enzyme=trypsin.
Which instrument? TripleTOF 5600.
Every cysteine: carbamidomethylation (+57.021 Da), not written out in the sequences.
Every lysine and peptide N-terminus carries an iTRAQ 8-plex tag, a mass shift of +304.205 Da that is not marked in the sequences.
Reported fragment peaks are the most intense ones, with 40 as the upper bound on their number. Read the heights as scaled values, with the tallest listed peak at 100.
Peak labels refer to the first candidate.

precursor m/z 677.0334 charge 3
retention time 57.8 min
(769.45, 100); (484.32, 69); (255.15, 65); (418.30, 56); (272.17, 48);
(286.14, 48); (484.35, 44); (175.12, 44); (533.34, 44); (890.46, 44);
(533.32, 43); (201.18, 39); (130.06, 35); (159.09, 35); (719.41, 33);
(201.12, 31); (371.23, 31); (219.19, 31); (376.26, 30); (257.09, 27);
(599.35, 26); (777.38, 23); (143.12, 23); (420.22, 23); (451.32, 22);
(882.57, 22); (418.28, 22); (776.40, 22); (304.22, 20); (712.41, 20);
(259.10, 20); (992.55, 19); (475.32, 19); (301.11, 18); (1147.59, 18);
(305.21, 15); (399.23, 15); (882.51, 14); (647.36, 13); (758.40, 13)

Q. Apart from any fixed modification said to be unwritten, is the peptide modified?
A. No, nothing to report.

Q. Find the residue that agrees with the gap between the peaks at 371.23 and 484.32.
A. Peak-to-peak difference 113.09; matches leucine or isoleucine (L/I), residue mass 113.08.

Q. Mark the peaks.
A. 175.12 -> y1+ | 272.17 -> y2+ | 371.23 -> y3+ | 484.32 -> y4+ | 599.35 -> y5+ | 769.45 -> y7+ | 418.30 -> b1+ | 533.32 -> b2+ | 719.41 -> b3+ | 890.46 -> b5+ | 1147.59 -> b7+ | 255.15 -> y2-NH3+ | 758.40 -> b4-H2O+ | 286.14 -> int. GLD | 301.11 -> int. GNE | 159.09 -> immonium W

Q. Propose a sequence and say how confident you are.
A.
1. LDWGNEQLGLDLVPR	confident, 99%

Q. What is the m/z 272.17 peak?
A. m/z 272.17 is identified as y2+, representing the last 2 residues (PR), charge 1+.

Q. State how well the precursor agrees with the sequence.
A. The error is -8.0 ppm, given a calculated m/z of 677.0388.

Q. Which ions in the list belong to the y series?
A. y1, y2, y3, y4, y5 and y7.

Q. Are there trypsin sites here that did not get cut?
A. No missed cleavages.